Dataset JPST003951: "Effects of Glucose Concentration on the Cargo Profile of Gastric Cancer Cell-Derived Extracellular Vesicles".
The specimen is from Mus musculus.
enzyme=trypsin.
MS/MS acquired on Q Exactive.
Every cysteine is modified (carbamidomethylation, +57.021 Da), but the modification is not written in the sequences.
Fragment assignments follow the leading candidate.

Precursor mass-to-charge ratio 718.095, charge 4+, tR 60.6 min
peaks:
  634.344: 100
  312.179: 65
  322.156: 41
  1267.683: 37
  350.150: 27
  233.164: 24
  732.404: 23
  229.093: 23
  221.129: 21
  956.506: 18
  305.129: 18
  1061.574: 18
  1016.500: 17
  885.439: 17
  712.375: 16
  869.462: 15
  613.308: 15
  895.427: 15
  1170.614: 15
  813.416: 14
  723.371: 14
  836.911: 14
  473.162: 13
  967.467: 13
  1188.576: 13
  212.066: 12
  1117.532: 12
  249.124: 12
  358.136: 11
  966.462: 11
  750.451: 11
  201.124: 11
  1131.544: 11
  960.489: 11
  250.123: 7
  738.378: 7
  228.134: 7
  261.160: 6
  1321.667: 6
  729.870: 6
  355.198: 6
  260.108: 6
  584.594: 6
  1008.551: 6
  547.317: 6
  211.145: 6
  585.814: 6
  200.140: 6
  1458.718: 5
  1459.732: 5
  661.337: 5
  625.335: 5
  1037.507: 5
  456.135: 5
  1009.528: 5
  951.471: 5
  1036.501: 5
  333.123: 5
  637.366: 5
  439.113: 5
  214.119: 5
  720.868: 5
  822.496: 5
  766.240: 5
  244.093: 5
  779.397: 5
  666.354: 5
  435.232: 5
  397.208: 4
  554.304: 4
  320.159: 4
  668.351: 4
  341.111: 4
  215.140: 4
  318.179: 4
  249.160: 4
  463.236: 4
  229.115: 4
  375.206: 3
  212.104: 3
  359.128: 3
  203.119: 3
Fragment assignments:
* 322.156 = a2
* 350.150 = b2
* 732.404 = y7
* 869.462 = y8
* 836.911 = y15 2+
* 1321.667 = y12
* 729.870 = y13 2+
* 547.317 = y5
* 1458.718 = y13
* 1459.732 = y13 iso1
* 661.337 = y12 2+
* 1036.501 = y19 2+
* 720.868 = y13-H2O 2+
* 779.397 = y14 2+
* 435.232 = y8 2+
* 463.236 = b3
Likeliest peptide: WYLFGMGNEVDVHSAFFHGQALTSR, probability 0.90
Mods: none; Chemical formula: C132H185N35O36S; Source protein: Ceruloplasmin (Cp, Q61147); Measured neutral mass: 2868.351 Da; Order not fixed by the main ion series: W1-Y2, F4-M6, G7-V10, S14-F17, G19-Q20, A21-R25